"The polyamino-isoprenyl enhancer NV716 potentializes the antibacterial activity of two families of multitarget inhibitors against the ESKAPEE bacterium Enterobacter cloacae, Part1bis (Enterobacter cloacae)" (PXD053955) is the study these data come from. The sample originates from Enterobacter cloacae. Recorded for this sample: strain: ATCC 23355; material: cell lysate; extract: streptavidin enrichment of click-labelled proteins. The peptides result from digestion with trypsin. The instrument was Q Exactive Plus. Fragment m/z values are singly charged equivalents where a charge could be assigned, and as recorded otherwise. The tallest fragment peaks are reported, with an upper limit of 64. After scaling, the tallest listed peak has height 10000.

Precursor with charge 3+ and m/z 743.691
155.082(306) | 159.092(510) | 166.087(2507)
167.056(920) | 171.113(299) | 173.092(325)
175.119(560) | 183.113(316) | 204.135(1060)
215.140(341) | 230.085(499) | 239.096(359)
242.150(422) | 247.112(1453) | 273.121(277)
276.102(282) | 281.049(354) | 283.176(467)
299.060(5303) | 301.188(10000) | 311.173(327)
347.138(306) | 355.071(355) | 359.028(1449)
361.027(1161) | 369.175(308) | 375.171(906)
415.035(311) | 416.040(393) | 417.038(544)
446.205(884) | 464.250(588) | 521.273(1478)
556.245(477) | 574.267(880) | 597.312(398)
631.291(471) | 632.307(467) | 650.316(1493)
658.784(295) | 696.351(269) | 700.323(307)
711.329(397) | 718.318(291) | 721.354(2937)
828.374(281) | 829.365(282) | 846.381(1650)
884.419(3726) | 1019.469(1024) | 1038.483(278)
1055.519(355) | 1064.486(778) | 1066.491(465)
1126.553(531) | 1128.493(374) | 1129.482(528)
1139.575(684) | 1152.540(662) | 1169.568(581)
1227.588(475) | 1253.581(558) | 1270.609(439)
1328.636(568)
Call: VM(+15.99)QAQGSQLTNK(+43.01)YAEGYPGK
Confidence: 0.90
Alternatives: nothing close
Modified residues: oxidation on M2 and carbamylation on K12; Molecular formula: C95H149N27O33S; Theoretical neutral mass: 2228.0532 Da; Intensity explained: 60%; Bond coverage: 17 of 19; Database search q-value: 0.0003; Observed mass: 2228.051 Da
Assignments: int(PG) = 155.082, b2-CH4SO = 183.113, y2 = 204.135, int(LT) = 215.140, int(QL) = 242.150, b2 = 247.112, int(QGS) = 273.121, int(M(+15.99)Q) = 276.102, y3-H2O = 283.176, y3 = 301.188, b3-CH4SO = 311.173, int(M(+15.99)QA) = 347.138, b3 = 375.171, b4 = 446.205, y4 = 464.250, y5 = 521.273, b5 = 574.267, b6 = 631.291, y6-H2O = 632.307, y6 = 650.316, b7 = 718.318, y7 = 721.354, b8-H2O = 828.374, b8 = 846.381, y8 = 884.419, y9-NH3 = 1038.483, y9 = 1055.519, y10-NH3 = 1152.540, y10 = 1169.568, y11-NH3 = 1253.581, y11 = 1270.609, b12-NH3 = 1328.636